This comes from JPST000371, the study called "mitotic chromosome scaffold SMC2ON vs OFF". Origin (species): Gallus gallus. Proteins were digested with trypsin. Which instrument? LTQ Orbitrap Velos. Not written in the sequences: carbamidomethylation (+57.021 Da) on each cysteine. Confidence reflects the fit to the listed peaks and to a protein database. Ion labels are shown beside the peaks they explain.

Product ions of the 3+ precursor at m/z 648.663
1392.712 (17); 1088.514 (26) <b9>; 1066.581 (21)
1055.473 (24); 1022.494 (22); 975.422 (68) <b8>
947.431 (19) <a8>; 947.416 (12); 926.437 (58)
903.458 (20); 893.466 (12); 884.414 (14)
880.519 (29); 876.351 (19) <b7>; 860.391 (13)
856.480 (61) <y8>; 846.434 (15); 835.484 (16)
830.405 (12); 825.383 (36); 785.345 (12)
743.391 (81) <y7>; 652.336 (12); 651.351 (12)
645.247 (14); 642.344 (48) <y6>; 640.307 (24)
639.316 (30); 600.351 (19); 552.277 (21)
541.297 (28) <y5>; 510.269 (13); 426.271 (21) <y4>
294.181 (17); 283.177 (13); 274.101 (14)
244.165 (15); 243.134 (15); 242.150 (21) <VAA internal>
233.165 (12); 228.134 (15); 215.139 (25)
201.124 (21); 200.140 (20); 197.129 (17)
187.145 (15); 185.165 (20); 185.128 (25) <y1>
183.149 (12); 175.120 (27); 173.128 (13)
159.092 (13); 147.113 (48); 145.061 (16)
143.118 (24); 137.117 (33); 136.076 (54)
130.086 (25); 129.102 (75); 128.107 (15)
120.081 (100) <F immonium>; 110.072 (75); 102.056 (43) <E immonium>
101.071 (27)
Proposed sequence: FADR(+10.01)ESCVLLTTDVAAR(+10.01) (secure, 99%)
Chemical formula: C69[13C]12H134N16[15N]8O28S; Bonds covered: 8 of 16; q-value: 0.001; Protein's organism: Gallus gallus; Residues whose order the peaks leave open: F1-C7, V14-A16